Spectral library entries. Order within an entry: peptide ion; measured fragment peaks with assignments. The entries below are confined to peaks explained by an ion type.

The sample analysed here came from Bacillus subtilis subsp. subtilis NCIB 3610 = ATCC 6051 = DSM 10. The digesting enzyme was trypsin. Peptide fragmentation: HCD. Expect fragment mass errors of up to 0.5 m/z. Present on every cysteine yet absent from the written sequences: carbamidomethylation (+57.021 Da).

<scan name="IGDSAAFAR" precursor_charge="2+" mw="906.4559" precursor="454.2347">
<x>229.07 246.09 258.17 286.16 393.06 444.23 464.20 535.19 622.14 623.21 737.23 738.18 794.32 795.31</x>
<intensity>11 8 7 14 16 7 32 29 43 9 37 11 100 28</intensity>
<annotation>"y2-NH3" "y2" "a3" "b3" "y3" "b5" "y4" "y5" "y6" "y6 iso1" "y7" "y7 iso1" "y8" "y8 iso1"</annotation>
</scan>
ID confidence: 99%

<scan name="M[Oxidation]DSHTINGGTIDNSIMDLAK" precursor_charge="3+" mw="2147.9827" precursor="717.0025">
<x>218.15 331.19 446.20 487.07 577.19 588.18 777.32 891.37 900.37 989.41 1006.46 1007.64</x>
<intensity>31 65 46 40 51 55 52 36 69 35 100 30</intensity>
<annotation>"y2" "y3" "y4" "b4" "y5" "b5" "y7" "y8" "y17²⁺" "y9-NH3" "y9" "y9 iso1"</annotation>
</scan>
ID confidence: 99%

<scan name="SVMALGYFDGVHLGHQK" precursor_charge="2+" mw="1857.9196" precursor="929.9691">
<x>258.04 275.08 300.11 318.14 371.10 389.12 390.01 412.17 469.17 484.18 541.20 582.28 583.30 679.28 702.30 719.29 720.12 836.81 875.64 990.42 1137.51 1138.50</x>
<intensity>27 14 21 100 22 68 11 17 48 23 19 34 14 17 12 49 11 13 60 33 46 15</intensity>
<annotation>"y2-NH3" "y2" "b3-H2O" "b3" "b4-H2O" "b4" "b4 iso1" "y3" "y4" "b5-H2O" "b6-H2O" "y5" "y5 iso1" "y12²⁺" "y6-NH3" "y6" "y6 iso1" "y15²⁺" "y8" "y9" "y10" "y10 iso1"</annotation>
</scan>
ID confidence: 99%

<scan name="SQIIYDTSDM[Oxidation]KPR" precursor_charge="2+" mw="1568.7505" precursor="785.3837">
<x>216.13 272.24 312.12 329.16 414.21 425.32 442.29 483.16 547.15 564.86 621.24 776.43 850.32 965.38 966.53 1110.31 1111.14 1128.39 1129.54</x>
<intensity>100 9 4 59 4 3 6 9 11 6 6 3 12 14 4 4 2 31 15</intensity>
<annotation>"b2" "y2" "b3-NH3" "b3" "a4" "b4-NH3" "b4" "y8²⁺" "y4" "y9²⁺" "y10²⁺" "precursor-H2O²⁺" "y7" "y8" "y8 iso1" "y9-H2O" "y9-H2O iso1" "y9" "y9 iso1"</annotation>
</scan>
ID confidence: 99%